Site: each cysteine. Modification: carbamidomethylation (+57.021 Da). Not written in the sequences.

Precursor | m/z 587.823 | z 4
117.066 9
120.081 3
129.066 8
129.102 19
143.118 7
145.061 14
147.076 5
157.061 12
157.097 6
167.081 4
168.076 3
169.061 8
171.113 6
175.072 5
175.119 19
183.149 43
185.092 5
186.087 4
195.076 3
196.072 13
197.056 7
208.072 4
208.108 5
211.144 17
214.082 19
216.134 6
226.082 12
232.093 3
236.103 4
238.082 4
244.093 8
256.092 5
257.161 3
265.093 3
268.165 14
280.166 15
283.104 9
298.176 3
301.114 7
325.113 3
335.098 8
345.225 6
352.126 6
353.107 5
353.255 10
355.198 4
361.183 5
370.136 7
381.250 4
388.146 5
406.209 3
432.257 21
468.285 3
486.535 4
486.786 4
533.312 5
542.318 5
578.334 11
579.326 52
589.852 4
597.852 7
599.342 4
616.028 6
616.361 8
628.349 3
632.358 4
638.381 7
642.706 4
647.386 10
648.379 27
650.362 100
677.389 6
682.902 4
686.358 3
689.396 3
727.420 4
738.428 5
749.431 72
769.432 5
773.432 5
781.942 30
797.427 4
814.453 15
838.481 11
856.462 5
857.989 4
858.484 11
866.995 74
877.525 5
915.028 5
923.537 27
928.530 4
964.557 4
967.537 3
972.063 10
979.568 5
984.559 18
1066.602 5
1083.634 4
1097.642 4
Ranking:
  GSSSSPLGISVRAANSKVAFSAVR | 99%
Monoisotopic mass: 2347.2608 Da; Explained intensity: 71%; Bond coverage: 17 of 23; Protein match: Cerebellin-4 (CBLN4, Q9NTU7); Position in protein: 54-77; Species: Homo sapiens; Neutral mass: 2347.263 Da; Residues the ladder does not order: G1-S2, V11-N15, A22-V23
Fragment annotation:
175.119 → y1
345.225 → y3
432.257 → y4
579.326 → y5
650.362 → y6
749.431 → y7
877.525 → y8
964.557 → y9
738.428 → y14²⁺
781.942 → y15²⁺
838.481 → y16²⁺
866.995 → y17²⁺
578.334 → y17³⁺
923.537 → y18²⁺
616.028 → y18³⁺
972.063 → y19²⁺
648.379 → y19³⁺
677.389 → y20³⁺
145.061 → b2
232.093 → b3
257.161 → y2-NH3
632.358 → y6-H2O
773.432 → y15-NH3²⁺
857.989 → y17-H2O²⁺
858.484 → y17-NH3²⁺
915.028 → y18-NH3²⁺
214.082 → b3-H2O
301.114 → b4-H2O
388.146 → b5-H2O
117.066 → a2
143.118 → int(LG-CO)
147.076 → int(SS-CO)
157.061 → int(SS-H2O)
157.097 → int(SP-CO)
167.081 → int(SP-H2O)
171.113 → int(LG)
175.072 → int(SS)
183.149 → int(PL-CO)
185.092 → int(SP)
186.087 → int(AN)
211.144 → int(PL)
216.134 → int(SK)
268.165 → int(PLG)
280.166 → int(SPL-H2O)
298.176 → int(SPL)
355.198 → int(SPLG)
381.250 → int(PLGI)
468.285 → int(PLGIS)
120.081 → immonium F
616.361 → y18³⁺+i

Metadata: Species: Homo sapiens. Protease for the digest: trypsin. Precursor fragmentation: HCD.